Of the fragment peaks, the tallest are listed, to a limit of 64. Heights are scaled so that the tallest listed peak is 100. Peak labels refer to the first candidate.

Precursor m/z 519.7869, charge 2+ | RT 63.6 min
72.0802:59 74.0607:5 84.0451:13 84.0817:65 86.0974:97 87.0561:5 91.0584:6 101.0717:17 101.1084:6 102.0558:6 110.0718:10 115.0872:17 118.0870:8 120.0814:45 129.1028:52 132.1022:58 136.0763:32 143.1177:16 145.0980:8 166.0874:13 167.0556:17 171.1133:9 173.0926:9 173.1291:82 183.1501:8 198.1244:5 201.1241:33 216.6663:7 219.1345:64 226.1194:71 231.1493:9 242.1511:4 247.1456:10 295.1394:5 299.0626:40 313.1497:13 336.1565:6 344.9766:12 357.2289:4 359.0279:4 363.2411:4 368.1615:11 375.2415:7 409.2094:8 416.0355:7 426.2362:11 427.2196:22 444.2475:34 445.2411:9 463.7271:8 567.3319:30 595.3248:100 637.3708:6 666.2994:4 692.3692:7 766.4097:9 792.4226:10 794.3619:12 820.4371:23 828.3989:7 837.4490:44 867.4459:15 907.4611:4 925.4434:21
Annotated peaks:
| m/z | ion |
|---|---|
| 595.3248 | b5 |
| 86.0974 | immonium L/I |
| 226.1194 | internal-PQ |
| 84.0817 | immonium K-NH3 |
| 219.1345 | y2 |
| 72.0802 | immonium V |
| 132.1022 | y1 |
| 120.0814 | immonium F |
| 444.2475 | y4 |
| 201.1241 | y2-H2O |
| 136.0763 | immonium Y |
| 567.3319 | a5 |
| 820.4371 | b7 |
| 427.2196 | y4-NH3 |
| 101.0717 | immonium Q |
| 84.0451 | immonium Q-NH3 |
| 313.1497 | internal-PQS |
| 368.1615 | internal-FGY |
| 426.2362 | y4-H2O |
| 247.1456 | internal-VF |
| 375.2415 | b3 |
| 101.1084 | a1 |
| 295.1394 | internal-PQS-H2O |
| 198.1244 | internal-PQ-CO |
| 907.4611 | b8 |
| 357.2289 | b3-H2O |
Top hit: KVFGYPQSL
P(correct): 99%
Mods: none
Chemical formula: C50H75N11O13
Monoisotopic mass: 1037.5546 Da
Explained intensity: 62%
Source protein: Zinc finger protein 865 (ZNF865, P0CJ78)
Observed mass: 1037.559 Da
Order not shown by the fragments: K1-F3, G4-Y5, P6-Q7

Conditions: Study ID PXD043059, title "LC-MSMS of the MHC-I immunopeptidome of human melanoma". The sample was taken from Homo sapiens. Conditions of this sample: extract: MHC class I immunoprecipitated peptides. Enzyme field: none; sample not digested. Spectra were acquired on orbitrap.